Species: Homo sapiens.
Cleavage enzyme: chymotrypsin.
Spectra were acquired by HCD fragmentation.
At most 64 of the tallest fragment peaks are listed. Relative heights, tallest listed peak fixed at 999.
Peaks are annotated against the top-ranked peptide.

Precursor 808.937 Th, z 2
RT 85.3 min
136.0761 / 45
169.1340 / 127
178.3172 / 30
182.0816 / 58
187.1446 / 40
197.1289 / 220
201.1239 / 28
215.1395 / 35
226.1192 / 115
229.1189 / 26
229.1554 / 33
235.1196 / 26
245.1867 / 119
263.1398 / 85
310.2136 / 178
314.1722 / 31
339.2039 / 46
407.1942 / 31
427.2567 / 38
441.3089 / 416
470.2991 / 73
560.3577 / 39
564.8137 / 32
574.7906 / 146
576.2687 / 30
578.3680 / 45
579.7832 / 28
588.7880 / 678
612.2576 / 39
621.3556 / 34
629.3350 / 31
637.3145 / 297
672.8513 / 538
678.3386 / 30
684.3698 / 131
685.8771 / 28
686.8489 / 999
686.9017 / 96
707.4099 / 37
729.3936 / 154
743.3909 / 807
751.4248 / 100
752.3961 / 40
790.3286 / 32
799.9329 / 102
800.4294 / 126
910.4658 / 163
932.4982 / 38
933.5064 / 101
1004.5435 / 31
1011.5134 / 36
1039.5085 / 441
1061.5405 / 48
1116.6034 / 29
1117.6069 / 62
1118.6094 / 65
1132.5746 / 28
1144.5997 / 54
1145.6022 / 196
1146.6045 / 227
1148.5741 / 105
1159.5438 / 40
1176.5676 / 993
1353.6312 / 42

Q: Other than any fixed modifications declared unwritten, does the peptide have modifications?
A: The answer is yes: deamidation on N1.

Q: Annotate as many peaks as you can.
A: 169.1340 internal-PV-CO; 197.1289 internal-PV; 235.1196 internal-HP; 245.1867 y2; 310.2136 internal-PVL; 441.3089 y4; 578.3680 y5; 579.7832 b10-H2O^2; 588.7880 b10^2; 621.3556 y11-H2O^2; 637.3145 b11^2; 678.3386 b12-NH3^2; 684.3698 b6; 686.8489 b12^2; 686.9017 y12^2; 707.4099 y6; 743.3909 b13^2; 751.4248 y13^2; 799.9329 p-H2O^2; 800.4294 p-NH3^2; 910.4658 b8; 933.5064 y8; 1004.5435 y9; 1011.5134 a9; 1039.5085 b9; 1148.5741 a10; 1159.5438 b10-NH3; 1176.5676 b10

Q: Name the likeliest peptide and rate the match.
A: N[Deamidated]ELRVAPEEHPVLL (prob. 0.99)